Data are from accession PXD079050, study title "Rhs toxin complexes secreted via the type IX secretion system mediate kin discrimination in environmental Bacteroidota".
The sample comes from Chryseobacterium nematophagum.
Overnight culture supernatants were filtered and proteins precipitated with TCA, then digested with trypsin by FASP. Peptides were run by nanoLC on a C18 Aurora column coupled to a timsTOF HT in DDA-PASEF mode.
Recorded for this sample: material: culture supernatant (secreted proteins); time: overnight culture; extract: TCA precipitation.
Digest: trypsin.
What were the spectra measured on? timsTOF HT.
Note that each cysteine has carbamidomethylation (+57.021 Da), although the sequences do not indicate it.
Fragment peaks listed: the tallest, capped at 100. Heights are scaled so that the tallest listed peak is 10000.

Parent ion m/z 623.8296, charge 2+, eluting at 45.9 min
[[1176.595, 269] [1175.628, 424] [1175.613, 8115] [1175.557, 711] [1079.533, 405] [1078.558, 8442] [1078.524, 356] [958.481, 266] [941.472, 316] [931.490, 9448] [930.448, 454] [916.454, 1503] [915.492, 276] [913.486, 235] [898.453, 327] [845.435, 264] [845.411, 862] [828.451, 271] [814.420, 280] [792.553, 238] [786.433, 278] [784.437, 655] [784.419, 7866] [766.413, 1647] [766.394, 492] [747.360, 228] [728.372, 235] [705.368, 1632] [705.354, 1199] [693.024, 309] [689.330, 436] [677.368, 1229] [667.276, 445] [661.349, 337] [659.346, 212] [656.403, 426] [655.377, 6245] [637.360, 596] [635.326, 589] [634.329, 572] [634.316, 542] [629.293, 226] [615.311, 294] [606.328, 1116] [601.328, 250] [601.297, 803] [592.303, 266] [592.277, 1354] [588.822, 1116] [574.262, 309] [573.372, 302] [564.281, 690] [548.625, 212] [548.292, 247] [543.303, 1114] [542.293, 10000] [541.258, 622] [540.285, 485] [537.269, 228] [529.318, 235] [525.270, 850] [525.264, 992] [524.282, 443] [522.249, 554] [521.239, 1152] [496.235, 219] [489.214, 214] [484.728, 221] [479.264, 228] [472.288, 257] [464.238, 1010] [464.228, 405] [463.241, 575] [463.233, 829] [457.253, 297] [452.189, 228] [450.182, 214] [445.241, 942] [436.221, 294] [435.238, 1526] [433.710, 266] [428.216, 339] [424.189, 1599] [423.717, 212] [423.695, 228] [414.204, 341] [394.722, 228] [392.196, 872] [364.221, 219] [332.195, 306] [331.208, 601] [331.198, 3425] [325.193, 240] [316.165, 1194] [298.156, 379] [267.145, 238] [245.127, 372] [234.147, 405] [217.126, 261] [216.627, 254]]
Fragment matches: 234.147 y2, 331.198 y3, 445.241 y4, 542.293 y5, 655.377 y6, 784.419 y7, 931.490 y8, 1078.558 y9, 1175.613 y10, 316.165 b3, 463.233 b4, 592.277 b5, 705.354 b6, 916.454 b8, 428.216 y4-NH3, 524.282 y5-H2O, 525.264 y5-NH3, 637.360 y6-H2O, 766.413 y7-H2O, 913.486 y8-H2O, 298.156 b3-H2O, 574.262 b5-H2O, 898.453 b8-H2O, 435.238 a4, 564.281 a5, 677.368 a6, 615.311 precursor-NH3++, 245.127 internal PF, 392.196 internal PFF, 424.189 internal FFE, 521.239 internal PFFE, 537.269 internal FFEL
Sequence: APFFELPNPSK
Posterior probability: 99%
Competing matches: nothing close
Modified residues: none
Formula: C60H87N13O16
Error: +4.2 ppm
Matched intensity: 72%
Backbone bonds with an ion: 9 of 10
Precursor neutral mass: 1245.645 Da